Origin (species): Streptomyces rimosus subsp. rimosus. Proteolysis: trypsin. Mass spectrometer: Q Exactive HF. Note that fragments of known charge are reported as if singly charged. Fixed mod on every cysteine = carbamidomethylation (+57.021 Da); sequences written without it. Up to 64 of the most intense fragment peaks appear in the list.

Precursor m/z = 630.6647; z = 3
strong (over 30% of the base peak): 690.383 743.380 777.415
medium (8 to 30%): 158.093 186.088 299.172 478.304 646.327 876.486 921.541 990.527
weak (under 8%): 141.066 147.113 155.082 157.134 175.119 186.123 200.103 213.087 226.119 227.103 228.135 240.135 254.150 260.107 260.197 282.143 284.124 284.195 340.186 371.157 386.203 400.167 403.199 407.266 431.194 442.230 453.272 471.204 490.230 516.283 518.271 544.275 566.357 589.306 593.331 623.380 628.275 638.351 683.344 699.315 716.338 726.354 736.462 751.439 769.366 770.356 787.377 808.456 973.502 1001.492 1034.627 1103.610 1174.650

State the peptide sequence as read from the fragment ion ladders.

Converting the precursor at m/z 630.6647 (3+) to neutral mass gives 1888.972 Da.

Reading from the C-terminal end, the y series starts at water plus a proton (19.018):
y1 147.113: +128.095 = K
y2 260.197: +113.084 = L/I
y3 407.266: +147.069 = F
y4 478.304: +71.038 = A
y5 593.331: +115.027 = D
y6 690.383: +97.052 = P
y7 777.415: +87.032 = S
y8 876.486: +99.071 = V
y9 990.527: +114.041 = N
y10 1103.610: +113.083 = L/I
y11 1174.650: +71.040 = A
From the final y ion to the full peptide (MH+): 715.33 = a gap (residues unknown)

b series, reading in from the N-terminus, initial value a proton (1.007):
b2 186.088: +185.081 = a gap that could be A + N, or G + Q
b3 299.172: +113.084 = L/I
b4 386.203: +87.031 = S
b? 716.338: +330.135 = a gap (residues unknown)
b? 787.377: +71.039 = A

What the steps support is [185.081 Da]LS[330.135 Da]ALNVSPDAFLK; they leave the rest open. Any L could be I.

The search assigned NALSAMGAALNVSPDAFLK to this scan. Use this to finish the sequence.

185.081 Da is NA, whose residues add up to 185.080.
330.135 Da is AMGA, whose residues add up to 330.136.
Its calculated mass is 1888.972 Da, and the precursor gives 1888.972.

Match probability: 0.99
Fragment annotation:
y1+: 147.113
a2+: 158.093
b2+: 186.088
int GAA: 200.103
int PD: 213.087
int LN: 228.135
int AMG: 260.107
y2+: 260.197
b3-NH3+: 282.143
int PDA: 284.124
b3+: 299.172
int SPDA: 371.157
b4+: 386.203
int LSAM: 403.199
y3+: 407.266
int PDAF: 431.194
y4+: 478.304
int PDAFL: 544.275
y5+: 593.331
b7-NH3+: 628.275
y6+: 690.383
b8-NH3+: 699.315
b8+: 716.338
b9-H2O+: 769.366
b9-NH3+: 770.356
y7+: 777.415
b9+: 787.377
y8+: 876.486
y9-NH3+: 973.502
y9+: 990.527
y10+: 1103.610
y11+: 1174.650